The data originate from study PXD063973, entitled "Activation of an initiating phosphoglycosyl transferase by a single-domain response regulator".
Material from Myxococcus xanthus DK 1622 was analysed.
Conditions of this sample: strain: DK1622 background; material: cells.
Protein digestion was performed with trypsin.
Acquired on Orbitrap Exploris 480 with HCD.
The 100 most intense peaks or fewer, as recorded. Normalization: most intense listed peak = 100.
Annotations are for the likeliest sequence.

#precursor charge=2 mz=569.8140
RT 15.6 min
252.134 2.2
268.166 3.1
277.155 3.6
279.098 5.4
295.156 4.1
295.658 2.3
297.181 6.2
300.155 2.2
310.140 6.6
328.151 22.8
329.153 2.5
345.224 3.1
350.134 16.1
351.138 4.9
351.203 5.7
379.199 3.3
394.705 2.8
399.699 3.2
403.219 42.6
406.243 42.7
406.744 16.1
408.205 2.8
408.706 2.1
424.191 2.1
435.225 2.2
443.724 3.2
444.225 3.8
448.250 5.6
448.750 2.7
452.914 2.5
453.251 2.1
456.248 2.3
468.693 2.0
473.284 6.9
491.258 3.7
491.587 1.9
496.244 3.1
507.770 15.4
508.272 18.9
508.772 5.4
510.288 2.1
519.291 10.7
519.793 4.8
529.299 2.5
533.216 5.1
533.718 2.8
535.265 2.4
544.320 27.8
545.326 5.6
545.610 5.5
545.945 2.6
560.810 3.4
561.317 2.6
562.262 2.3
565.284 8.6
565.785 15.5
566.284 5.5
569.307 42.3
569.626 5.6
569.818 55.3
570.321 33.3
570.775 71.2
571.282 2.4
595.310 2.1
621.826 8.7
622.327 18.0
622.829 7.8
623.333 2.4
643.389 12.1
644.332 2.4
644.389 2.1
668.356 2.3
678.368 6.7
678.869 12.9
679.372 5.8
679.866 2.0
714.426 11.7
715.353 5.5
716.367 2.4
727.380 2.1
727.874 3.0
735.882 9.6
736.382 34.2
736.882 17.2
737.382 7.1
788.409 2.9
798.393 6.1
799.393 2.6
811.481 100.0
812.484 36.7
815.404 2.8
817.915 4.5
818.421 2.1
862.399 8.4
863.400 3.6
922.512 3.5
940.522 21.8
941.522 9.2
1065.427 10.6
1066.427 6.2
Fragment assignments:
345.224: y3 +VAR
473.284: y4 +Q
544.320: y5 +A
643.389: y6 +V
714.426: y7 +A
811.481: y8 +P
406.243: y8^2
940.522: y9 +E
519.291: y10^2 +P
328.151: b3 +TPE
496.244: b5 +PA
595.310: b6 +V
922.512: y9-H2O
510.288: y10-H2O^2
310.140: b3-H2O
300.155: a3
560.810: precursor-H2O^2
569.818: precursor^2
268.166: internal PAV
329.153: b3 iso1
406.744: y8^2 iso1
519.793: y10^2 iso1
545.326: y5 iso1
561.317: precursor-H2O^2 iso1
570.321: precursor^2 iso1
644.389: y6 iso1
812.484: y8 iso1
941.522: y9 iso1
Interpretation: TPEPAVAQVAR [99%]
PTMs: none | Calculated monoisotopic mass: 1137.6142 Da | Intensity explained: 45% | Protein: Twitching motility protein (MXAN_6705, Q1CXQ1) | Protein positions: 161-171 | Stretches of unproven order: V9-R11